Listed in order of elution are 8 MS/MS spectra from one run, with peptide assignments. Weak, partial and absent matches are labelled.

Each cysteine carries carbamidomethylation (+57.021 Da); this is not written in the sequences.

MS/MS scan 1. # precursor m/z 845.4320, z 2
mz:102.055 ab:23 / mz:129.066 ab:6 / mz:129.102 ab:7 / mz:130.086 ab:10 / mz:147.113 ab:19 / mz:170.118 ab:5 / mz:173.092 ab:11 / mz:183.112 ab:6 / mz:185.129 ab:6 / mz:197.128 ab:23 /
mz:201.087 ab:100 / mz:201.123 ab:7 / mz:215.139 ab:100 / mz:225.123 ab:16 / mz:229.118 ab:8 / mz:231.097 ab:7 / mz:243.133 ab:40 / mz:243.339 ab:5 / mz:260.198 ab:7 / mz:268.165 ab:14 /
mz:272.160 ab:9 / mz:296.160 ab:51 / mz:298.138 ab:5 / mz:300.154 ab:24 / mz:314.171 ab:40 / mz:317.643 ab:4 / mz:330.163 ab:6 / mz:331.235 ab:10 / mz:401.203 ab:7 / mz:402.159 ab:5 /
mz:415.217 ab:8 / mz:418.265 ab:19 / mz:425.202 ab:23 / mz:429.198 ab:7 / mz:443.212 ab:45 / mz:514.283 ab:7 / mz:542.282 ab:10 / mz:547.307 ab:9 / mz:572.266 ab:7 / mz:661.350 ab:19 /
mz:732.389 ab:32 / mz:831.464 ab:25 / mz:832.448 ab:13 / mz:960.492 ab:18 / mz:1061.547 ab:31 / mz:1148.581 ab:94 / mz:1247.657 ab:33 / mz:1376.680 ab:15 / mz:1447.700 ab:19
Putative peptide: unknown

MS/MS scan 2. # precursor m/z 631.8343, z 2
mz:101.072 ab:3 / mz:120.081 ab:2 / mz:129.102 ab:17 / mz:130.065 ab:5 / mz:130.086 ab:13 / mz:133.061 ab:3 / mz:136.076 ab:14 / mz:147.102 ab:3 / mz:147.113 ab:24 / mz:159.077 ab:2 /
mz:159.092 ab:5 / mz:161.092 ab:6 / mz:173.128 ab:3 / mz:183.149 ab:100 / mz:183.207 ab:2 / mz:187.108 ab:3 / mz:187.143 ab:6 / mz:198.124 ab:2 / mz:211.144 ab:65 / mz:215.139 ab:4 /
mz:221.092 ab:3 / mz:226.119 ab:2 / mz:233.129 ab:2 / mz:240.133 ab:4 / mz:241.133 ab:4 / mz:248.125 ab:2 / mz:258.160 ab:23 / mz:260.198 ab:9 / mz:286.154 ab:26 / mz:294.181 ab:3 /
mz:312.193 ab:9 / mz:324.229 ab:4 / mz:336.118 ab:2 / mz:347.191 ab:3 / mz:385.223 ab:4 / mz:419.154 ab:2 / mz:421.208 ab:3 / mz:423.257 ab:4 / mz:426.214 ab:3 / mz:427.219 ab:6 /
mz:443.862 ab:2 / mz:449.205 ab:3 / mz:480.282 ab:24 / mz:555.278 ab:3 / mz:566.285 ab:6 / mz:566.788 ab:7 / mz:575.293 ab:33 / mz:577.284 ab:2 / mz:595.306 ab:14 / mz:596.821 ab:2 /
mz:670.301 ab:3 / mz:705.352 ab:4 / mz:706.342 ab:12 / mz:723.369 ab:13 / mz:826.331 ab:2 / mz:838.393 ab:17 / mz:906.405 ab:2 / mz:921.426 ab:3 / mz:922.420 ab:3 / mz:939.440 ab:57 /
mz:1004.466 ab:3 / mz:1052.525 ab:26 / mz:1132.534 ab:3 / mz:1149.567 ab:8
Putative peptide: LPITDQN[Deamidated]GYLK
Reliability: very high, 99%
Modified residues: deamidation on N7
Precursor error: -1.1 ppm
Matched intensity: 78%
Peaks accounted for: 147.113 -> y1, 260.198 -> y2, 423.257 -> y3, 480.282 -> y4, 595.306 -> y5, 723.369 -> y6, 838.393 -> y7, 939.440 -> y8, 1052.525 -> y9, 575.293 -> y10++, 211.144 -> b2, 324.229 -> b3, 129.102 -> y1-H2O, 130.086 -> y1-NH3, 706.342 -> y6-NH3, 921.426 -> y8-H2O, 922.420 -> y8-NH3, 566.285 -> y10-H2O++, 183.149 -> a2, 187.143 -> int IT-CO, 215.139 -> int IT, 221.092 -> int GY, 294.181 -> int PIT-H2O, 312.193 -> int PIT, 336.118 -> int N[Deamidated]GY, 427.219 -> int PITD, 449.205 -> int N[Deamidated]GYL, 555.278 -> int PITDQ, 670.301 -> int PITDQN[Deamidated], 101.072 -> Q immonium, 136.076 -> Y immonium, 566.788 -> y10-H2O++ 13C

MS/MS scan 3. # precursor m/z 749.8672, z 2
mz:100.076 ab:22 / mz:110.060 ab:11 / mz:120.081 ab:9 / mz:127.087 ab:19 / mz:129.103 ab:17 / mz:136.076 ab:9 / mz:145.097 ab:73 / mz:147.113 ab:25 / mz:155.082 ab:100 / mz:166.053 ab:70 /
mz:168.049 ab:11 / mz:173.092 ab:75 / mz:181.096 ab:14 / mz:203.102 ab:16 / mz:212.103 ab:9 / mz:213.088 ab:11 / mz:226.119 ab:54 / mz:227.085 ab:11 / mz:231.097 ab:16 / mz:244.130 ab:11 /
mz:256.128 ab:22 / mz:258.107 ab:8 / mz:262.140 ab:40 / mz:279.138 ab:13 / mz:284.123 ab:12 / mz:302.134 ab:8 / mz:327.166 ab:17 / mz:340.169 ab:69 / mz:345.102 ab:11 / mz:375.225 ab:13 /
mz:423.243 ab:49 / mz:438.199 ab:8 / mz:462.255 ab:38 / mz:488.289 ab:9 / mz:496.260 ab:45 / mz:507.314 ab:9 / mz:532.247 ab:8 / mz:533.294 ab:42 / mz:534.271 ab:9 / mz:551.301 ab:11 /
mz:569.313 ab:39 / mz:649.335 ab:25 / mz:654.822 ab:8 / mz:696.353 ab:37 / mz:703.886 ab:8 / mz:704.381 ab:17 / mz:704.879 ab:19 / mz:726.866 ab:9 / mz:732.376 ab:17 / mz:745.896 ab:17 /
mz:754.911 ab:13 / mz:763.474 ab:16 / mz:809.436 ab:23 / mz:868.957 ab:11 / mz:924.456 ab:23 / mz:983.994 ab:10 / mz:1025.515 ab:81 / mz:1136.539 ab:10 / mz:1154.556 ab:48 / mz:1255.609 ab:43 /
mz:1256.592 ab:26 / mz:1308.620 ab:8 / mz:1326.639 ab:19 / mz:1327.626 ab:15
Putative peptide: unknown

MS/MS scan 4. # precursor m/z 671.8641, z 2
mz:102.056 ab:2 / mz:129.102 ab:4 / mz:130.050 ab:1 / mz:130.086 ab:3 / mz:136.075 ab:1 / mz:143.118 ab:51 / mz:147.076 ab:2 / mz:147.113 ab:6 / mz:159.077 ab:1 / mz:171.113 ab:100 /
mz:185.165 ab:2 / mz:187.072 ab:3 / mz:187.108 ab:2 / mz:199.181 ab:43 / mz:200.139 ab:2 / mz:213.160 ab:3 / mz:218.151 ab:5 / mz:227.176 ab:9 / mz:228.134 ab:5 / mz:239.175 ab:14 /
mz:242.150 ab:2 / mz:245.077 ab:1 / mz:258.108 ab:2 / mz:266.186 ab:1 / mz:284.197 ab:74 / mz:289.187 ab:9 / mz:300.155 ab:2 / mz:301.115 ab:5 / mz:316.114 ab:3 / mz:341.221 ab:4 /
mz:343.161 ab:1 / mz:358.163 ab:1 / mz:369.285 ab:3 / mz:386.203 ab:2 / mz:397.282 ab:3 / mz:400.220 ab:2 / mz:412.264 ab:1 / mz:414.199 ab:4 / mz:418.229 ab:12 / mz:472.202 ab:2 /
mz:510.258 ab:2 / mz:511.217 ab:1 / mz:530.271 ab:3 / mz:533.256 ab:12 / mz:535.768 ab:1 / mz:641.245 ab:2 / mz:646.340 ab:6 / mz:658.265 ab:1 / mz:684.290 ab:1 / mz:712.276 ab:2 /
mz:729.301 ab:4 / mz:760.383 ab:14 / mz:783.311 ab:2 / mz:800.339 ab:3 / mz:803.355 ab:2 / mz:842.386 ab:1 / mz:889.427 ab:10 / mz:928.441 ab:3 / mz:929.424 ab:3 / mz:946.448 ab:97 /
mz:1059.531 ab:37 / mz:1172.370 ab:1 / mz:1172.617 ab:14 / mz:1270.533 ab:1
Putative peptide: AVLIGENLDEAAK
Reliability: very high, 99%
Modified residues: none
Precursor error: -0.3 ppm
Matched intensity: 91%
Peaks accounted for: 147.113 -> y1, 218.151 -> y2, 289.187 -> y3, 418.229 -> y4, 533.256 -> y5, 646.340 -> y6, 760.383 -> y7, 889.427 -> y8, 946.448 -> y9, 1059.531 -> y10, 530.271 -> y10++, 1172.617 -> y11, 171.113 -> b2, 284.197 -> b3, 397.282 -> b4, 129.102 -> y1-H2O, 130.086 -> y1-NH3, 200.139 -> y2-H2O, 400.220 -> y4-H2O, 928.441 -> y9-H2O, 929.424 -> y9-NH3, 266.186 -> b3-H2O, 143.118 -> a2, 369.285 -> a4, 159.077 -> int GE-CO, 185.165 -> int VL-CO, 187.072 -> int GE, 199.181 -> int LI-CO, 213.160 -> int VL, 227.176 -> int LI, 228.134 -> int NL, 245.077 -> int DE, 300.155 -> int IGE, 301.115 -> int GEN, 316.114 -> int DEA, 343.161 -> int NLD, 358.163 -> int LDE, 414.199 -> int IGEN, 472.202 -> int ENLD, 102.056 -> E immonium

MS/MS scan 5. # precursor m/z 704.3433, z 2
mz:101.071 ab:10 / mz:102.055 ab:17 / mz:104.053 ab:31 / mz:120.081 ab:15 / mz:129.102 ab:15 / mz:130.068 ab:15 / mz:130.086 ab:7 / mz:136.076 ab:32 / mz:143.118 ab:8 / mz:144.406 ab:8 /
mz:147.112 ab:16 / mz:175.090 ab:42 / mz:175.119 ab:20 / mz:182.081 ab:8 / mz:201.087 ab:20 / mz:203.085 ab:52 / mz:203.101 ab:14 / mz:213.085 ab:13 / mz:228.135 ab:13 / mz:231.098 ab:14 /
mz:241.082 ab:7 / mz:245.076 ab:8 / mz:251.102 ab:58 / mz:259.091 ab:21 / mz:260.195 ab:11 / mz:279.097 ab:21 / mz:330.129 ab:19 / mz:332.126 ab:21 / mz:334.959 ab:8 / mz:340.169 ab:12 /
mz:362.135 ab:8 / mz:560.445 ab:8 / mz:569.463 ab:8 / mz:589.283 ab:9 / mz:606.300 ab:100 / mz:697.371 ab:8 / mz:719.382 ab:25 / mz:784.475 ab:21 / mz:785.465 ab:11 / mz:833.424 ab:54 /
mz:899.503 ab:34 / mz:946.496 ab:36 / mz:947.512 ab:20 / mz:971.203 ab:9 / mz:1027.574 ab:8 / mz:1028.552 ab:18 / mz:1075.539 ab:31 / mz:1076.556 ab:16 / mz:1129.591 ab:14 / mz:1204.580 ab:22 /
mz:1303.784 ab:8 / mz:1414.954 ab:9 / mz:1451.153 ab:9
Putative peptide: MAEELNLPNGYR with an M+1 precursor
Reliability: very high, 99%
Modified residues: none
Matched intensity: 56%
Peaks accounted for: 175.119 -> y1, 606.300 -> y5, 719.382 -> y6, 833.424 -> y7, 946.496 -> y8, 1075.539 -> y9, 1204.580 -> y10, 203.085 -> b2, 332.126 -> b3, 589.283 -> y5-NH3, 175.090 -> a2, 201.087 -> int AE, 228.135 -> int LN, 231.098 -> int EE-CO, 241.082 -> int EE-H2O, 259.091 -> int EE, 330.129 -> int AEE, 102.055 -> E immonium, 104.053 -> M immonium, 136.076 -> Y immonium

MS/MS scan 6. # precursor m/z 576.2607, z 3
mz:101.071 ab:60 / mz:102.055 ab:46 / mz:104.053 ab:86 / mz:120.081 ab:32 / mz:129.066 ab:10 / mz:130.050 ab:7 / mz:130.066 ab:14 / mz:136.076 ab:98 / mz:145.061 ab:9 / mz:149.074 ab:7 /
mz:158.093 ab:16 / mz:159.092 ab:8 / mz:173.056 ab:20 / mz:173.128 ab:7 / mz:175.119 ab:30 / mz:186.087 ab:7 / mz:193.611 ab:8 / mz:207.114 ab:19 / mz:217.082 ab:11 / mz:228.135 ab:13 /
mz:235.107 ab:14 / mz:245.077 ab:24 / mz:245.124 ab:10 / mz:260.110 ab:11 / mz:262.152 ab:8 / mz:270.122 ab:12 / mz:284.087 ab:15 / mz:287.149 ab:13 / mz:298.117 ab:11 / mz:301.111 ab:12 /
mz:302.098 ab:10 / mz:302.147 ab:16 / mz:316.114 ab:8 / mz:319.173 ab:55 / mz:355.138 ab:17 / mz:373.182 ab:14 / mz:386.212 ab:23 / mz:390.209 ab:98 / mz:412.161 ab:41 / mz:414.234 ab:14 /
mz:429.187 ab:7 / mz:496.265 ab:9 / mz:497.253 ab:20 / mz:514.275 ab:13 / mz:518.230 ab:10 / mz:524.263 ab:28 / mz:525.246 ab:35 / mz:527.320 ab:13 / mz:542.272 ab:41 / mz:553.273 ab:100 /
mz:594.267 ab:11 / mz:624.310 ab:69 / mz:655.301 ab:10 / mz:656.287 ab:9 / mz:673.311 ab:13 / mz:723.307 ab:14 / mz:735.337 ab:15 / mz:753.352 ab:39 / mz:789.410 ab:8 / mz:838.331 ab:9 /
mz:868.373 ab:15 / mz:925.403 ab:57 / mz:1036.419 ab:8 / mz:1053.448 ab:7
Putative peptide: QWGGLMQGDEAYAGSR with an M+1 precursor
Reliability: very high, 99%
Modified residues: none
Matched intensity: 85%
Peaks accounted for: 175.119 -> y1, 262.152 -> y2, 319.173 -> y3, 390.209 -> y4, 553.273 -> y5, 624.310 -> y6, 753.352 -> y7, 868.373 -> y8, 925.403 -> y9, 1053.448 -> y10, 429.187 -> b4, 542.272 -> b5, 673.311 -> b6, 158.093 -> y1-NH3, 245.124 -> y2-NH3, 302.147 -> y3-NH3, 373.182 -> y4-NH3, 735.337 -> y7-H2O, 518.230 -> y10-H2O++, 298.117 -> b2-NH3, 355.138 -> b3-NH3, 412.161 -> b4-NH3, 524.263 -> b5-H2O, 525.246 -> b5-NH3, 655.301 -> b6-H2O, 656.287 -> b6-NH3, 101.071 -> a1, 287.149 -> a2, 514.275 -> a5, 129.066 -> int AG, 145.061 -> int GS, 173.056 -> int GD, 186.087 -> int QG, 207.114 -> int AY-CO, 217.082 -> int DE-CO, 228.135 -> int GGL, 235.107 -> int AY, 245.077 -> int DE, 284.087 -> int GDE-H2O, 301.111 -> int QGD, 302.098 -> int GDE, 316.114 -> int DEA, 102.055 -> E immonium, 104.053 -> M immonium, 136.076 -> Y immonium, 159.092 -> W immonium

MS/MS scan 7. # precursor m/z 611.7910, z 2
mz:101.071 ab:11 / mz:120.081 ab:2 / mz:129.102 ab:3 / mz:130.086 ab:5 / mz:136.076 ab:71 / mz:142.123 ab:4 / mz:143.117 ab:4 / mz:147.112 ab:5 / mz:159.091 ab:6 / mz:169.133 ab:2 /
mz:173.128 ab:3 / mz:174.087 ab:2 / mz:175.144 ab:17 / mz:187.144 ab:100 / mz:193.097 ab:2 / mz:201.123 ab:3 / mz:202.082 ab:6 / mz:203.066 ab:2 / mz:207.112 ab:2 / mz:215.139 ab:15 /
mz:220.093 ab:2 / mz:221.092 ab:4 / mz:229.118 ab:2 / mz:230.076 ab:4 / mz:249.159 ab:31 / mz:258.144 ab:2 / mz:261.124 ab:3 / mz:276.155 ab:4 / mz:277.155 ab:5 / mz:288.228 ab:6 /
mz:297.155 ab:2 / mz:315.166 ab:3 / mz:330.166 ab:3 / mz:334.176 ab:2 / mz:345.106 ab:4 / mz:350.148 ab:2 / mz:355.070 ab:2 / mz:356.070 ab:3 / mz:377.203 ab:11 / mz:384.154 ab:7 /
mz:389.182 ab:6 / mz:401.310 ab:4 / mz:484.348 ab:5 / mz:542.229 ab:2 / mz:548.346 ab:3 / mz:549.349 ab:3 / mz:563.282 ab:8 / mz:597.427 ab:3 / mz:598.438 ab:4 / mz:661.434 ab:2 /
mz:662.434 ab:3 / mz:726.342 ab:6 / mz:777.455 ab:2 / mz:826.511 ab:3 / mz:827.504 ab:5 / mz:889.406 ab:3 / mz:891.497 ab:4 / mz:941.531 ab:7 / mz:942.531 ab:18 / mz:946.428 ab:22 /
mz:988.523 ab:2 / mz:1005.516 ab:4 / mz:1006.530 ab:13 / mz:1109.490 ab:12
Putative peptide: IYGYYWTEK
Reliability: very high, 99%
Modified residues: none
Precursor error: -2.6 ppm
Matched intensity: 40%
Peaks accounted for: 147.112 -> y1, 276.155 -> y2, 377.203 -> y3, 563.282 -> y4, 726.342 -> y5, 889.406 -> y6, 946.428 -> y7, 1109.490 -> y8, 277.155 -> b2, 334.176 -> b3, 129.102 -> y1-H2O, 130.086 -> y1-NH3, 258.144 -> y2-H2O, 249.159 -> a2, 384.154 -> int YGY, 136.076 -> Y immonium, 159.091 -> W immonium

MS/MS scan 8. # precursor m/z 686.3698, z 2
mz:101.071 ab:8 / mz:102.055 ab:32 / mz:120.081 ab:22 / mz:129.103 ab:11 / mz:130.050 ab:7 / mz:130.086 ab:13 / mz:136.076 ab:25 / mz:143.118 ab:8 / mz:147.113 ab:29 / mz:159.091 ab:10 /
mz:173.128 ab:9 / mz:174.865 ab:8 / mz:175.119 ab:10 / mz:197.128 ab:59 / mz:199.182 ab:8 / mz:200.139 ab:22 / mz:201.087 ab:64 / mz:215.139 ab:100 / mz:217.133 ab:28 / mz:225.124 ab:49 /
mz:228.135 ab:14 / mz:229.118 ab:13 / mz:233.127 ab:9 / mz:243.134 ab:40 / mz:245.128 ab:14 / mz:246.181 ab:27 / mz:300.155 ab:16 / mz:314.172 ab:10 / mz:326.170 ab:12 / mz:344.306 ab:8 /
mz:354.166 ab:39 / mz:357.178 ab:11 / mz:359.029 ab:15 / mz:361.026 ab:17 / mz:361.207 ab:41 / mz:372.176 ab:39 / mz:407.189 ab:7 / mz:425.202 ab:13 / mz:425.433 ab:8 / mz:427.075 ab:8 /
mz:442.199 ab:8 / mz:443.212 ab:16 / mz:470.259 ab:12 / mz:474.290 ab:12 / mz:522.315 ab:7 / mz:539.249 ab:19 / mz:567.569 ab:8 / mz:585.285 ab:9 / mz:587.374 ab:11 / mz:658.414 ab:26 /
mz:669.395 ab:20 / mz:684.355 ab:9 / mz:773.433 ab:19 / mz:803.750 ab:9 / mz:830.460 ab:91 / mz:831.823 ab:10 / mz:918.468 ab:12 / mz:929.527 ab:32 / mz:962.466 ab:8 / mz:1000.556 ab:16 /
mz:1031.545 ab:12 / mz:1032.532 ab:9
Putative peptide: ELEAVGN[Deamidated]ALIDVK
Reliability: very high, 99%
Modified residues: deamidation on N7
Precursor error: -3.1 ppm
Matched intensity: 62%
Peaks accounted for: 147.113 -> y1, 246.181 -> y2, 361.207 -> y3, 474.290 -> y4, 587.374 -> y5, 658.414 -> y6, 773.433 -> y7, 830.460 -> y8, 929.527 -> y9, 1000.556 -> y10, 243.134 -> b2, 372.176 -> b3, 443.212 -> b4, 129.103 -> y1-H2O, 130.086 -> y1-NH3, 225.124 -> b2-H2O, 354.166 -> b3-H2O, 425.202 -> b4-H2O, 102.055 -> a1, 215.139 -> a2, 201.087 -> int EA, 228.135 -> int AVG, 229.118 -> int ID, 300.155 -> int EAV, 314.172 -> int LEA, 357.178 -> int EAVG

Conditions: The peptides result from digestion with trypsin. Which instrument and fragmentation? Q Exactive HF and HCD.